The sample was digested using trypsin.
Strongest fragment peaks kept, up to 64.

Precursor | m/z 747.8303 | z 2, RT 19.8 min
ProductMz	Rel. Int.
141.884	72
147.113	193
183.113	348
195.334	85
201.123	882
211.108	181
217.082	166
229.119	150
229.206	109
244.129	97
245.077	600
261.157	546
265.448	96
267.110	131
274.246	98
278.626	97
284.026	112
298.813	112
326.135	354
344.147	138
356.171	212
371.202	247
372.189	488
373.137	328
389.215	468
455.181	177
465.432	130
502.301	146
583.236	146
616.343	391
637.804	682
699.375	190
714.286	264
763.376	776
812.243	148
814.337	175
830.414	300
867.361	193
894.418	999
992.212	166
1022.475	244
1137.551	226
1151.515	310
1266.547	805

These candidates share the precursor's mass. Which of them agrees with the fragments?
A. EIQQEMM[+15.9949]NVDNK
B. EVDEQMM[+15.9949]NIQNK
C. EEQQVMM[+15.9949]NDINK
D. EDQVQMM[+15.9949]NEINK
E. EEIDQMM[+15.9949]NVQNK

Answer: B (EVDEQMM[+15.9949]NIQNK). b and y ions matched in the spectrum: 3 for A, 12 for B, 2 for C, 4 for D and 3 for E.

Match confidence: almost certain
What each peak is:
  147.113 y1
  201.123 a2
  211.108 b2-H2O
  217.082 DE-CO internal
  229.119 b2
  244.129 y2-NH3
  245.077 DE internal
  261.157 y2
  326.135 b3-H2O
  344.147 b3
  371.202 y3-H2O
  372.189 y3-NH3
  373.137 DEQ internal
  389.215 y3
  455.181 b4-H2O
  502.301 y4
  583.236 b5-H2O
  616.343 y5
  699.375 y6-CH4SO
  714.286 b6-H2O
  763.376 y6
  830.414 y7-CH4SO
  894.418 y7
  1022.475 y8
  1151.515 y9
  1266.547 y10